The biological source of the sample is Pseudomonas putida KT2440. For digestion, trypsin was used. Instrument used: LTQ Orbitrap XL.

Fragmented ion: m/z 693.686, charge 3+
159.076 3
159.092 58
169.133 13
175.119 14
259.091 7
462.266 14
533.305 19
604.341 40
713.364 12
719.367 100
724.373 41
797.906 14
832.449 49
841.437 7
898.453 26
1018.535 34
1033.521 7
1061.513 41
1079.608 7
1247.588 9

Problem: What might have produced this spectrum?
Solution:
1) LREAGWQGYWIDAASSLR: 99%

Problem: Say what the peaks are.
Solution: 159.08 = internal AS; 159.09 = immonium W; 175.12 = y1; 462.27 = y4; 533.31 = y5; 604.34 = y6; 713.36 = b6; 719.37 = y7; 832.45 = y8; 841.44 = b7; 898.45 = b8; 1018.54 = y9; 1033.52 = a9; 1061.51 = b9; 1247.59 = b10

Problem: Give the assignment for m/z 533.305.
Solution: The ion y5 gives the peak at m/z 533.305; it corresponds to the last 5 residues (ASSLR), charge 1+.

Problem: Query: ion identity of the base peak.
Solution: Identity of m/z 719.367: y7 - the last 7 residues (DAASSLR), charge 1+.